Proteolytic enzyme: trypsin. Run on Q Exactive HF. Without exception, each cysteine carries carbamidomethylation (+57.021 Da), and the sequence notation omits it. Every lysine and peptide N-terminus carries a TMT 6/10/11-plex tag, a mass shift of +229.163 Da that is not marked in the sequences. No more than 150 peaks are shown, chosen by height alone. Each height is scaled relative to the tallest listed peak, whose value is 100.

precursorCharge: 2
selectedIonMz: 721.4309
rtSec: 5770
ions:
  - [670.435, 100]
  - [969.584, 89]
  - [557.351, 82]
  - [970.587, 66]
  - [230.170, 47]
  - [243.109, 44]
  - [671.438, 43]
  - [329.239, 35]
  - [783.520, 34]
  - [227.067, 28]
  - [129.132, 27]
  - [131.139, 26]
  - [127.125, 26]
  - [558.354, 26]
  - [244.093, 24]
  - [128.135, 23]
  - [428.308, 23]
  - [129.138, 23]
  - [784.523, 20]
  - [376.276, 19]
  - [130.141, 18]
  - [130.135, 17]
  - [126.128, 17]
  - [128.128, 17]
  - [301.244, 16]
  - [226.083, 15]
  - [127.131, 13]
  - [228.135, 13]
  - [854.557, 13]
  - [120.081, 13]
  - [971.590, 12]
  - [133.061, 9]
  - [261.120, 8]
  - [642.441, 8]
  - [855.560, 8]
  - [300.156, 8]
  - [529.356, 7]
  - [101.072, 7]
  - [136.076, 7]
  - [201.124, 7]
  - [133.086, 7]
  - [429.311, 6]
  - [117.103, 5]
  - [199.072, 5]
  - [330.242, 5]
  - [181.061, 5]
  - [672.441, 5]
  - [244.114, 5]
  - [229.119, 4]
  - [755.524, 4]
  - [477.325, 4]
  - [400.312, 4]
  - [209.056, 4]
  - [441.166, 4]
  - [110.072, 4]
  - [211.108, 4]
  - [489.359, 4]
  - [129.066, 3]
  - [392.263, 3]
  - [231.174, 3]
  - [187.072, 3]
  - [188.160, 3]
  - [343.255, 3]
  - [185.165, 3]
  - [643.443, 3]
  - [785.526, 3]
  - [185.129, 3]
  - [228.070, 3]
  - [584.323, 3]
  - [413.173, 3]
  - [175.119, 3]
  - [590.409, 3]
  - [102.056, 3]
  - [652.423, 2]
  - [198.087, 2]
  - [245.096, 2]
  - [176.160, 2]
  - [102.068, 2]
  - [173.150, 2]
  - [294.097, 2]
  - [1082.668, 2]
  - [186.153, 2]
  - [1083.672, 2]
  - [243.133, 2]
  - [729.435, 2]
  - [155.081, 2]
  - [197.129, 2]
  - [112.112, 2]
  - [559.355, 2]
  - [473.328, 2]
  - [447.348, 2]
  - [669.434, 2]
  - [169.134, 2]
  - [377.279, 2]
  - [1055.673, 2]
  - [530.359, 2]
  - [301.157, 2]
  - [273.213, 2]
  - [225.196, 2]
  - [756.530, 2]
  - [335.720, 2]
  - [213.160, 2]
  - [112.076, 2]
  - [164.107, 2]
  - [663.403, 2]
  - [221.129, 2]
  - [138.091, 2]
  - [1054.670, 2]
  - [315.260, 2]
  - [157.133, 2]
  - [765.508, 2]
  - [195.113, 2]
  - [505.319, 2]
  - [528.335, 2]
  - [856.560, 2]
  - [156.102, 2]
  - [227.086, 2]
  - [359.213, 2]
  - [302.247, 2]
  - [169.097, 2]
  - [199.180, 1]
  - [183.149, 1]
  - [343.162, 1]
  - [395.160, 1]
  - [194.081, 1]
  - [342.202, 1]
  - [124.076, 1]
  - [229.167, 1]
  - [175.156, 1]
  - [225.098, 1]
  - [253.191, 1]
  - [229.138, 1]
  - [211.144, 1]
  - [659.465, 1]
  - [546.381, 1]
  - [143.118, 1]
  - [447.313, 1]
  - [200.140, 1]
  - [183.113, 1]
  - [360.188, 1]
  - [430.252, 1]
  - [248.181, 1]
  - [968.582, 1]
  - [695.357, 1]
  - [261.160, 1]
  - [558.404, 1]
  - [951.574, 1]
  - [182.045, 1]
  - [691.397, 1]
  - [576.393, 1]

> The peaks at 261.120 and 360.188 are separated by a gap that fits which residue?
The match is valine (V): gap 99.068, residue mass 99.068.

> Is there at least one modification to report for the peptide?
Negative.

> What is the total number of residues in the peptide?
Peptide length = 11 residues.

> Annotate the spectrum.
101.072: Q immonium; 102.056: E immonium; 126.128: reporter ion; 127.125: reporter ion; 127.131: reporter ion; 128.128: reporter ion; 128.135: reporter ion; 129.132: reporter ion; 129.138: reporter ion; 130.135: reporter ion; 130.141: reporter ion; 131.139: reporter ion; 133.061: y1; 157.133: int(LA-CO); 185.129: int(LA); 185.165: int(IV-CO); 187.072: int(AD); 200.140: int(VQ-CO); 201.124: int(VE-CO); 211.108: int(VE-H2O); 213.160: int(IV); 228.135: int(VQ); 229.119: int(VE); 229.138: int(VQ) isotope; 230.170: whole tag; 231.174: whole tag isotope; 243.109: y2-H2O; 243.133: int(EL); 244.093: y2-NH3; 244.114: y2-H2O isotope; 245.096: y2-NH3 isotope; 261.120: y2; 300.156: int(LAD); 301.157: int(LAD) isotope; 301.244: a1; 302.247: a1 isotope; 329.239: b1; 330.242: b1 isotope; 342.202: int(VEL); 343.162: y3-NH3; 360.188: y3; 400.312: a2; 428.308: b2; 429.311: b2 isotope; 529.356: a3; 530.359: a3 isotope; 557.351: b3; 558.354: b3 isotope; 559.355: b3 2nd isotope; 642.441: a4; 643.443: a4 isotope; 652.423: b4-H2O; 670.435: b4; 671.438: b4 isotope; 672.441: b4 2nd isotope; 755.524: a5; 756.530: a5 isotope; 765.508: b5-H2O; 783.520: b5; 784.523: b5 isotope; 785.526: b5 2nd isotope; 854.557: b6; 855.560: b6 isotope; 856.560: b6 2nd isotope; 951.574: b7-H2O; 969.584: b7; 970.587: b7 isotope; 971.590: b7 2nd isotope; 1054.670: a8; 1055.673: a8 isotope; 1082.668: b8; 1083.672: b8 isotope

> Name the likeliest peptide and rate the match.
  VVELLADIVQN, 0.99

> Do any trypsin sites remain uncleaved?
Missed cleavages: none.

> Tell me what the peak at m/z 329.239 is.
At m/z 329.239: b1, corresponding to the first residue (V), charge 1+.

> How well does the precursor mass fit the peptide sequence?
Expected m/z 721.4268; deviation +5.7 ppm.